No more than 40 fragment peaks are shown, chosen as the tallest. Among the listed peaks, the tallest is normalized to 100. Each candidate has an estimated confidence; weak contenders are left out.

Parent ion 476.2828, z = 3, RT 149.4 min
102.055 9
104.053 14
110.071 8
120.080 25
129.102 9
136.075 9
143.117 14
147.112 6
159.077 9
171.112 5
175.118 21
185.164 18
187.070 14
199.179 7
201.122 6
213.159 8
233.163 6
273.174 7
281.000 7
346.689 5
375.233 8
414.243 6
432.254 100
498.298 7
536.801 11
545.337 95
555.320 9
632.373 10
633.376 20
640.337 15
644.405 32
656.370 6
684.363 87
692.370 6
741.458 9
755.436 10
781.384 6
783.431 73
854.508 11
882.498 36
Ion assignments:
y1 +R 175.118
y3 +TV 375.233
y4 +G 432.254
y5 +L 545.337
y5++ 273.174
y6 +V 644.405
b4 498.298
b5 +G 555.320
b6 +E 684.363
b7 +V 783.431
b8 +V 882.498
y4-H2O 414.243
y8-H2O 854.508
a6 656.370
a7 755.436
internal-LG-CO 143.117
internal-GT 159.077
internal-LG 171.112
internal-VL-CO 185.164
internal-GE 187.070
internal-TV 201.122
internal-VL 213.159
immonium E 102.055
Rank 1: RLEVGEVVLGTVR (very high)
PTMs: none
Chemical formula: C62H111N19O19
Mass error: -2.7 ppm
Share of listed intensity explained: 77%
Bonds covered: 8 of 12
Peptide ends: one end was not made by the enzyme

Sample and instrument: The digest was prepared with trypsin. Spectra from Q Exactive, fragmentation method HCD.